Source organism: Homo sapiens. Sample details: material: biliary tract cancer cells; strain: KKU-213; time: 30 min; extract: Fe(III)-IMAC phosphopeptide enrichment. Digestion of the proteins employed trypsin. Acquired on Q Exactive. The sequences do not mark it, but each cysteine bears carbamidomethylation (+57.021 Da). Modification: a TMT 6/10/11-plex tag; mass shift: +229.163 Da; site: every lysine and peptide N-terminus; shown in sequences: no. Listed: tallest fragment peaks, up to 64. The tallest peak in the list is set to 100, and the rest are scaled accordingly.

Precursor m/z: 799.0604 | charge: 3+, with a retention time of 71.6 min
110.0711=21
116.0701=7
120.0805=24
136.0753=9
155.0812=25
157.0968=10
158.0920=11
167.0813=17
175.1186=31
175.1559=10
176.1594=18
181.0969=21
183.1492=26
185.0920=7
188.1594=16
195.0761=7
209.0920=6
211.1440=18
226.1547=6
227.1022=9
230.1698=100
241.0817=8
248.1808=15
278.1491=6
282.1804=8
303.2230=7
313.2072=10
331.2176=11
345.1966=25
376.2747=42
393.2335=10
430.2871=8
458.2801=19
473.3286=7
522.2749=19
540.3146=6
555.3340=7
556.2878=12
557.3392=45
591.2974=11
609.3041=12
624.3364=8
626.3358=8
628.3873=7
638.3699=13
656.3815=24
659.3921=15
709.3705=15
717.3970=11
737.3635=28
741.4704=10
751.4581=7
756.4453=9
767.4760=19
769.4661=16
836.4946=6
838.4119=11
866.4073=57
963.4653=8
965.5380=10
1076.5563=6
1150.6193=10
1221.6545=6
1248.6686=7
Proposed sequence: YESQEPLAGQES[Phospho]PLPLATR
Confidence in the match: 99%
Other candidates: none found
Molecular formula: C99[13C]4H165N25[15N]O37P
Calculated mass: 2394.1671 Da
Matched intensity: 43%
Bond coverage: 9 of 18
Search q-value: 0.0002
Neutral mass: 2394.159 Da
Residues whose order the peaks leave open: L7-S12, P13-L14, P15-T18
Peak annotations: tag ion at 230.17, b5+ at 866.41, y5+ at 557.34, y1+ at 175.12, b4+ at 737.36, y7+ at 767.48, b2+ at 522.27, a4+ at 709.37, b3+ at 609.30, a5+ at 838.41, b3-H2O+ at 591.30, y1-NH3+ at 158.09, y11-H3PO4+ at 1150.62, y9-H3PO4+ at 965.54, b1+ at 393.23, Imm-Y at 136.08, int PLA at 282.18, b6+ at 963.47, y5-NH3+ at 540.31, y12-H3PO4+ at 1221.65, y8-H3PO4+ at 836.49